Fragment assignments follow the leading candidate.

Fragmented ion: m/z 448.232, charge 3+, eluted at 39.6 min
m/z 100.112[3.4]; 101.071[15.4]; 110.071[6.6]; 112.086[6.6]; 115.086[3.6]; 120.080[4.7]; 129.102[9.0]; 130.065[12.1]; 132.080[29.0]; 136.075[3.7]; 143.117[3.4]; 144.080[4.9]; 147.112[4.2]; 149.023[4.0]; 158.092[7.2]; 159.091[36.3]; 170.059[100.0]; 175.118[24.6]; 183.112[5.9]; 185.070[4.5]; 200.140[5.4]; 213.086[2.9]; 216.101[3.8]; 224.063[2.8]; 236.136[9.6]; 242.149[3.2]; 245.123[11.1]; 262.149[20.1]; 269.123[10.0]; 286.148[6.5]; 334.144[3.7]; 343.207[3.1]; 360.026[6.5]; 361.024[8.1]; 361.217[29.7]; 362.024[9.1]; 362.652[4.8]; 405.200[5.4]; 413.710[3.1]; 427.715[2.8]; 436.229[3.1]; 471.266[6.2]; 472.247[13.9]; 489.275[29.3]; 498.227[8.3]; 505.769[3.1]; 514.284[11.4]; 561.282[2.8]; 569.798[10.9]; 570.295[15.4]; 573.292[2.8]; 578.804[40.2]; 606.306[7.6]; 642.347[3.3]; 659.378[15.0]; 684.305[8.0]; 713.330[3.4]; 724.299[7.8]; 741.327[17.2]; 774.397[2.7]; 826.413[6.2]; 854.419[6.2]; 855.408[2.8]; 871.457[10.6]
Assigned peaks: {"y1 +R": 175.118, "y2 +S": 262.149, "y3 +V": 361.217, "y4 +Q": 489.275, "y6 +GL": 659.378, "y8 +PD": 871.457, "y8 2+": 436.229, "y9 2+ +R": 514.284, "y10 2+ +E": 578.804, "b5": 684.305, "b6 +G": 741.327, "y1-NH3": 158.092, "y2-NH3": 245.123, "y3-H2O": 343.207, "y4-H2O": 471.266, "y4-NH3": 472.247, "y4-H2O 2+": 236.136, "y6-NH3": 642.347, "y9-NH3 2+": 505.769, "y10-H2O 2+": 569.798, "y10-NH3 2+": 570.295, "b5-NH3 2+": 334.144, "b6-NH3": 724.299, "b6-NH3 2+": 362.652, "a6": 713.330, "internal PD": 213.086, "internal LQ": 242.149, "internal ER": 286.148, "internal ERPD": 498.227, "Q immonium": 101.071, "R-NH3 immonium": 112.086, "W immonium": 159.091}
Plausible peptides:
#1 WERPDGLQVSR (0.99)
Molecular formula: C58H91N19O18
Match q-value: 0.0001
Order not shown by the fragments: P4-D5

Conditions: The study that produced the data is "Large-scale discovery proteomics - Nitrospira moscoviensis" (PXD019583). The specimen is from Nitrospira moscoviensis. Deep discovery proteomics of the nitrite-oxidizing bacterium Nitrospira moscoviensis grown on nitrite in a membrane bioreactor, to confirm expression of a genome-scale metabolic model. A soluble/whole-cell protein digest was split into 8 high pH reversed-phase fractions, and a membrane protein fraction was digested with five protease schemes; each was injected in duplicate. Recorded for this sample: run type: fraction series; strain: M-1; genome: NZ_CP011801.1; material: cells; medium: NOB mineral salts medium with nitrite; setting: membrane bioreactor, steady state; extract: soluble protein fraction, high pH reversed-phase fractionated; fraction: high pH fraction 4. The protease used was trypsin. Acquisition was done on Q Exactive.